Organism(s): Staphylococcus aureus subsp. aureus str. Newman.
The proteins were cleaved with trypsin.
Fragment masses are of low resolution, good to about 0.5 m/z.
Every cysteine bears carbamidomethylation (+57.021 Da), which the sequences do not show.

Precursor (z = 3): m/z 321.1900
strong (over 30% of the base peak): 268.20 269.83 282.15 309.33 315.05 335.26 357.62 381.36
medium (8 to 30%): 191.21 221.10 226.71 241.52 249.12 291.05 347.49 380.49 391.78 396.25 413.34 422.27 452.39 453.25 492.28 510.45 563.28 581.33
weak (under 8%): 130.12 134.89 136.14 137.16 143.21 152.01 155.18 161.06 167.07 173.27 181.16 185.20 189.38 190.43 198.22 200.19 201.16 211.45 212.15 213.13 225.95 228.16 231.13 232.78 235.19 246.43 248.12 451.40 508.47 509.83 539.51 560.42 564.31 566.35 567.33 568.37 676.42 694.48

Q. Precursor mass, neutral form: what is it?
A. 960.548 Da, found by subtracting 1.00728 from the m/z and multiplying the difference by 3.

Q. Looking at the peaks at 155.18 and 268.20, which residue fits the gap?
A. Measured gap 113.02 versus residue mass 113.08: a match to leucine or isoleucine (L/I).

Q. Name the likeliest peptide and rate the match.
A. {"DHVASALIK(+8)": 0.98}

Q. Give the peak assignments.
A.
* 268.20 = y2
* 381.36 = y3
* 282.15 = b6-H2O 2+
* 226.71 = y4 2+
* 291.05 = b6 2+
* 191.21 = y3 2+
* 563.28 = b6-H2O
* 581.33 = b6
* 452.39 = y4
* 492.28 = b5-H2O
* 539.51 = y5
* 155.18 = y1
* 212.15 = b4 2+
* 676.42 = b7-H2O
* 694.48 = b7
* 137.16 = y1-H2O
* 564.31 = b6-H2O isotope

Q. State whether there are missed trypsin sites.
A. No, none.

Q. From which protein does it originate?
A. 5-methyltetrahydropteroyltriglutamate--homocysteine methyltransferase (metE, A6QE38), residues 104 to 112.

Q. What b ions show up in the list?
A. b4, b6 and b7.